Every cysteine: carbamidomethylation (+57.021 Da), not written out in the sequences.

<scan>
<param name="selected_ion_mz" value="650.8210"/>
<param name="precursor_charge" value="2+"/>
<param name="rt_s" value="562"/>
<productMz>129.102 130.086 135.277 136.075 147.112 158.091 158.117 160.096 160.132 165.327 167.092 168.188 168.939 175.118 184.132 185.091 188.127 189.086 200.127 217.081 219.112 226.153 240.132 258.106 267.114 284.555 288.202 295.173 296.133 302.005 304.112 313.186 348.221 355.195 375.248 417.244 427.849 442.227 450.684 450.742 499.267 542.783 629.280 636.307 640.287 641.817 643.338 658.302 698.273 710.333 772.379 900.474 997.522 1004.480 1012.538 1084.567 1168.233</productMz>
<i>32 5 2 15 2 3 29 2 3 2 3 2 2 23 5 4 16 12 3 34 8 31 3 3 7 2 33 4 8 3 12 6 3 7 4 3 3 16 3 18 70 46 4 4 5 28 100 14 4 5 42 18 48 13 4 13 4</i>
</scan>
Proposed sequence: SESPKEPEQ(+0.98)LR [almost certain]
Mass error: -2.5 ppm | Explained intensity: 75% | Bond coverage: 8 of 10 | Measured neutral mass: 1299.627 Da
Fragment matches: 643.338 (y5), 499.267 (y8++), 997.522 (y8), 542.783 (y9++), 772.379 (y6), 217.081 (b2), 288.202 (y2), 226.153 (int PK), 641.817 (prec-H2O++), 175.118 (y1), 450.742 (y7++), 900.474 (y7), 442.227 (y7-NH3++), 658.302 (b6), 1084.567 (y9), 189.086 (a2), 304.112 (b3), 355.195 (int PKE), 313.186 (int SPK), 640.287 (b6-H2O), 710.333 (int PKEPEQ(+0.98)), 185.091 (int SP), 295.173 (int SPK-H2O), 417.244 (y3), 158.091 (y1-NH3)

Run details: Sample organism: Homo sapiens. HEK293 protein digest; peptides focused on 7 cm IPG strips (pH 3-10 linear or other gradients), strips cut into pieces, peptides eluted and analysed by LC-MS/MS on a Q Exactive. Sample details: run type: fraction series; strain: HEK293; material: cells; dose: 1 mg peptide; fraction: 02. The proteins were cleaved with trypsin. The method of fragmentation was HCD.